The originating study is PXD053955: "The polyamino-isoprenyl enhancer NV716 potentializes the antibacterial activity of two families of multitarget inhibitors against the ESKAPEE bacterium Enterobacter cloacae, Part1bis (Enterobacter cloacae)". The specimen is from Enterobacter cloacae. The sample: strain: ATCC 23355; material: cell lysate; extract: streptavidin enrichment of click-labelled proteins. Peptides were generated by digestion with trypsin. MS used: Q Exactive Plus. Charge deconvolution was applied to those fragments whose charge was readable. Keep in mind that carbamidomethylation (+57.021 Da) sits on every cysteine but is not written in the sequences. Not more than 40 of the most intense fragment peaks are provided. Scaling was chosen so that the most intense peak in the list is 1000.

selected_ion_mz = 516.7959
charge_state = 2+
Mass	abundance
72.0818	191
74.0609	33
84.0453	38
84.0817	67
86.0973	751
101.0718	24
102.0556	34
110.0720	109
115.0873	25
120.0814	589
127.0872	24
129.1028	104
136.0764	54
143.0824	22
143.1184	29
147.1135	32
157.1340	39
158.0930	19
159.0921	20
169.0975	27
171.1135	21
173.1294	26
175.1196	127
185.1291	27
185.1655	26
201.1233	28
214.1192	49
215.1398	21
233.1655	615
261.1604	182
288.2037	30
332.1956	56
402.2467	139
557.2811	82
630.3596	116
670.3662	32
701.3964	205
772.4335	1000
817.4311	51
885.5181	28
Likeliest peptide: FIAALDNLR
Assignment confidence: 0.99
Modifications: none; Calculated monoisotopic mass: 1031.5764 Da; Mass error: +0.8 ppm; Share of listed intensity explained: 78%; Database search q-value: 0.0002; Protein match: Uncharacterized protein (HWQ14_14500, A0A7H8UG22); Residues: 11-19
Fragment ions: y7+ (772.4335) | L/I immonium (86.0973) | a2+ (233.1655) | F immonium (120.0814) | y6+ (701.3964) | b2+ (261.1604) | y3+ (402.2467) | y1+ (175.1196) | y5+ (630.3596) | b3+ (332.1956) | internal IA-CO (157.1340) | y2+ (288.2037) | y8+ (885.5181) | internal IA (185.1291) | internal AA-CO (115.0873) | internal AA (143.0824) | y1-NH3+ (158.0930)